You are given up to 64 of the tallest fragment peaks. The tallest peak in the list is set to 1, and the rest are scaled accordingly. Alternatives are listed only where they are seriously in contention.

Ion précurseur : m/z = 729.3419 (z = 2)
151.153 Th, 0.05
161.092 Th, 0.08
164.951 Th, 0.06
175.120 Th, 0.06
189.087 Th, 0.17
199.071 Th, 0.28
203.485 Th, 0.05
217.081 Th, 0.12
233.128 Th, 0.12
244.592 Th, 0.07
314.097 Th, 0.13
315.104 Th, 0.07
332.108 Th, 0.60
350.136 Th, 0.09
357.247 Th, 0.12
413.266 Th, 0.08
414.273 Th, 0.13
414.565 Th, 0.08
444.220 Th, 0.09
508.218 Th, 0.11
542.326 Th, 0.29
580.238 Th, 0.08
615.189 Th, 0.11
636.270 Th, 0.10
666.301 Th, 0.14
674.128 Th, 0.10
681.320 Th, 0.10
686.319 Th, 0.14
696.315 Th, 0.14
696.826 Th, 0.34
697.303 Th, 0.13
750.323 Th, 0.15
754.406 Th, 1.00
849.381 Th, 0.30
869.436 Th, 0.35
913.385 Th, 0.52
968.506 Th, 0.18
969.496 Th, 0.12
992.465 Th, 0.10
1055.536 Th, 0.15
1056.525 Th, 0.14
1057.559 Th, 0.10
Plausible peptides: {"DTDASVDPDGAGPLK": "99%"}
PTMs: none; Elemental formula: C60H96N16O26; Monoisotopic mass: 1456.6682 Da; Error: +0.7 ppm; Intensity explained: 48%; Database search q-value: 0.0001; Protein: Uncharacterized protein (Bd3026, Q6MIW9); Position in protein: 1624-1638; Organism: Bdellovibrio bacteriovorus; Measured neutral mass: 1456.669 Da; Stretches of unproven order: D1-T2, P8-D9, G10-A11, P13-K15
What each peak is: y8+ = 754.406; b3+ = 332.108; y9+ = 869.436; y6+ = 542.326; b2-H2O+ = 199.071; y10+ = 968.506; a2+ = 189.087; y11+ = 1055.536; y4+ = 414.273; b3-H2O+ = 314.097; y3+ = 357.247; b2+ = 217.081

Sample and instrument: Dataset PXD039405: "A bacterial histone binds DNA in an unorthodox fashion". Recorded for this sample: organism: Bdellovibrio bacteriovorus; material: cells; extract: whole cell extract; method: Q Exactive, HCD, 120 min gradient. Proteolysis: trypsin. The method of fragmentation was HCD.